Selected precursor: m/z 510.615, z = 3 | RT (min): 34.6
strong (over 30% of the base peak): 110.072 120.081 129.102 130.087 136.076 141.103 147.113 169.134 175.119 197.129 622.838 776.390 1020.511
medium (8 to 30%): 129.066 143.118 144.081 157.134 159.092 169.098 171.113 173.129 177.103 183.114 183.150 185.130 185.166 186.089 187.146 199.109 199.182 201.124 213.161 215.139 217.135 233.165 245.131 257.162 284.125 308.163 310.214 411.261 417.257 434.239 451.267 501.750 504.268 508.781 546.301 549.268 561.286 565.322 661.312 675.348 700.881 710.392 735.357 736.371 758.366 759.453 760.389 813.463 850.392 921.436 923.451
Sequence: VPVLTPFTEENRK - secure, 99%
Modified residues: none
Calculated monoisotopic mass: 1528.8249 Da
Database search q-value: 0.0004
Order taken from the database: V1-P2, V3-L4, N11-R12
Fragment matches: imm(F) = 120.081 | y1-H2O = 129.102 | b2 = 197.129 | a2 = 169.134 | y1 = 147.113 | y6 = 776.390 | y8 = 1020.511 | y1-NH3 = 130.087 | y7 = 923.451 | y5 = 675.348 | y9++ = 561.286 | y8-H2O++ = 501.750 | internal PVLT = 411.261 | y4 = 546.301 | internal PVL = 310.214 | y3 = 417.257

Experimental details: Digestion enzyme: trypsin. Fragmented using HCD.